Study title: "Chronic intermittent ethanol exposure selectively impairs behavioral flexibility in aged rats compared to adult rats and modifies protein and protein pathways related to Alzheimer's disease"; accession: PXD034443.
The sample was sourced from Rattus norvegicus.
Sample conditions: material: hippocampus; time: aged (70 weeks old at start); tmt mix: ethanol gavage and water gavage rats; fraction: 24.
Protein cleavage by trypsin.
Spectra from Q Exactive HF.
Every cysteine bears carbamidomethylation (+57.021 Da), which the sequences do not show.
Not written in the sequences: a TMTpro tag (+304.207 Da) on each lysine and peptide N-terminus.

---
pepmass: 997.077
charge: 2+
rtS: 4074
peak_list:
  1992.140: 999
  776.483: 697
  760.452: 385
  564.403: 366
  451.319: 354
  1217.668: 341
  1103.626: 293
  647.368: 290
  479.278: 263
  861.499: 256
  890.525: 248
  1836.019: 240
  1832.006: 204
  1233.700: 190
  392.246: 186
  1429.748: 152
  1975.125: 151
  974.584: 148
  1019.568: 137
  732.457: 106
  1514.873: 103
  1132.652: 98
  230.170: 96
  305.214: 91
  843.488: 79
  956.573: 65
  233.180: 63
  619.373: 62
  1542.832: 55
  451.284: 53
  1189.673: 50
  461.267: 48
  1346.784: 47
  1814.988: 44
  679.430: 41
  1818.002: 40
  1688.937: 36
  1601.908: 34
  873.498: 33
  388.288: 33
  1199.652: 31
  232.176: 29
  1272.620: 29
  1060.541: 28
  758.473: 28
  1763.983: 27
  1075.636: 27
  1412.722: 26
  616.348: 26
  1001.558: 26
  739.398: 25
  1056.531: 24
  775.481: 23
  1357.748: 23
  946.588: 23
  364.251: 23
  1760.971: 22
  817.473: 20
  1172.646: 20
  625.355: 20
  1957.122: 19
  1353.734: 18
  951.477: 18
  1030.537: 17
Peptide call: SSPAITLENPDIK
Confidence in the match: very high, 99%
Mods: only the fixed ones
Chemical formula: C76[13C]14H151N17[15N]4O28
Theoretical neutral mass: 1992.1389 Da
Bond coverage: 11 of 12
Protein match: NADH-cytochrome b5 reductase 3 (Cyb5r3, P20070)
Organism: Rattus norvegicus
Neutral mass: 1992.139 Da
Order not shown by the fragments: P3-A4
Marked peaks: y4 (776.48); b5 (760.45); y2 (564.40); y1 (451.32); b9 (1217.67); b8 (1103.63); b4 (647.37); b2 (479.28); b6 (861.50); y5 (890.53); y8 (1233.70); b1 (392.25); b11 (1429.75); b7 (974.58); y6 (1019.57); a5 (732.46); y11 (1514.87); y7 (1132.65); cleaved tag (305.21); b6-18 (843.49); b7-18 (956.57); a4 (619.37); b12 (1542.83); a2 (451.28); a9 (1189.67); b2-18 (461.27); y9 (1346.78); y3 (679.43); y12 (1601.91); y5-17 (873.50); b9-18 (1199.65); y4-18 (758.47); a8 (1075.64); b11-17 (1412.72); y6-18 (1001.56); a7 (946.59); a1 (364.25); internal-PAITLE (625.36)